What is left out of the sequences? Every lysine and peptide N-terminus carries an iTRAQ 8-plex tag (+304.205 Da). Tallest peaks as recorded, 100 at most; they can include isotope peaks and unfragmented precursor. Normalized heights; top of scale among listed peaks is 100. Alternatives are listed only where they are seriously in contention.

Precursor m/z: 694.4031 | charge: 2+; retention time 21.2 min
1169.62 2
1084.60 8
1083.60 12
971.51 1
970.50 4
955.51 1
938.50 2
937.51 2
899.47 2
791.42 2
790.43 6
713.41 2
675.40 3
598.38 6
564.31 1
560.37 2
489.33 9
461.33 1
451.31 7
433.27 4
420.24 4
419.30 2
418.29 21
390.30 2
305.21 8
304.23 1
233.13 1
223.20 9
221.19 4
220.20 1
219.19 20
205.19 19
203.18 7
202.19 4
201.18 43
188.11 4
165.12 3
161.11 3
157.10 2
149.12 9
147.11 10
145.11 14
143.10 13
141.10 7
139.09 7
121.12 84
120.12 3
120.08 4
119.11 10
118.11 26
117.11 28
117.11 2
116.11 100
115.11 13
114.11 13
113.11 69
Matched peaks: 451.31 is y1 +K, 598.38 is y2 +F, 713.41 is y3 +D, 899.47 is y5 +AD, 970.50 is y6 +A, 418.29 is b1 +L, 489.33 is b2 +A, 560.37 is b3 +A, 675.40 is b4 +D, 790.43 is b5 +D, 390.30 is a1, 461.33 is a2, 305.21 is cleaved tag, 113.11 is reporter ion, 114.11 is reporter ion, 115.11 is reporter ion, 116.11 is reporter ion, 117.11 is reporter ion, 117.11 is reporter ion, 118.11 is reporter ion, 119.11 is reporter ion, 120.12 is reporter ion, 121.12 is reporter ion, 419.30 is b1 isotope, 971.51 is y6 isotope
Possible peptides:
  LAADDFK, 0.99
Mods: only the fixed ones | Formula: C49[13C]14H102N14[15N]2O18 | Precursor mass error: -3.7 ppm | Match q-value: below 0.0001 | Measured neutral mass: 1386.792 Da | Order not fixed by the main ion series: none

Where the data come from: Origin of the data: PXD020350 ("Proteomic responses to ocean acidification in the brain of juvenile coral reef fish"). The sample analysed here came from Acanthochromis polyacanthus. Sample conditions: material: whole brain; time: juvenile, 5 weeks old; extract: protein, tryptic peptides, SCX fractionated; mixed channels: control and elevated CO2 (short-term, long-term, inter-generational) for sensitive and tolerant parental phenotypes. The enzyme used for digestion was trypsin. These spectra were measured on Q Exactive HF.